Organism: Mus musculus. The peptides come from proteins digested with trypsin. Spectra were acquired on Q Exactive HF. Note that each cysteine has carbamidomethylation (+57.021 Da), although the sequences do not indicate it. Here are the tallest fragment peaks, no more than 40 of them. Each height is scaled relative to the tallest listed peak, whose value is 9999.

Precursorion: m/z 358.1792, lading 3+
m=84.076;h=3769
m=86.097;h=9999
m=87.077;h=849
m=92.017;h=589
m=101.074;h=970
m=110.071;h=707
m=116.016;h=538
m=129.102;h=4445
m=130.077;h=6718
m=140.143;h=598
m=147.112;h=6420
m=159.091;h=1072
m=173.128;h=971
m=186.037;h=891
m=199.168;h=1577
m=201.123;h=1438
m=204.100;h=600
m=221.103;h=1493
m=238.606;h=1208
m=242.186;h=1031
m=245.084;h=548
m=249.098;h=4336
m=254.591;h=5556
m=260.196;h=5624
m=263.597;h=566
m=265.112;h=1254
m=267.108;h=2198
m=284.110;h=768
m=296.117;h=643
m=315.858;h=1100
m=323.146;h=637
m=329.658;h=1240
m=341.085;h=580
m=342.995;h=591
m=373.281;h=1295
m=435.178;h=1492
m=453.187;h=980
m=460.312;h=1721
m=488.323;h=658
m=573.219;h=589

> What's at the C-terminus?
The residue is lysine (K).

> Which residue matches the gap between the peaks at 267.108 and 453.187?
The separation is 186.079, consistent with tryptophan (W) at residue mass 186.079.

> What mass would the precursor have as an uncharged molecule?
First m/z − 1.00728, then × 3: 1071.516 Da.

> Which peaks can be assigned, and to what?
86.097 is immonium L/I, 147.112 is y1, 260.196 is y2, 129.102 is y1-18, 249.098 is b2-18, 267.108 is b2, 460.312 is y4, 435.178 is b3-18, 201.123 is internal SL, 373.281 is y3, 159.091 is immonium W, 242.186 is y2-18, 453.187 is b3, 173.128 is internal SL-28, 110.071 is immonium H

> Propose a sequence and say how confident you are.
EHWCSLLK
Reliability: 0.99

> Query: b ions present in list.
b2 and b3.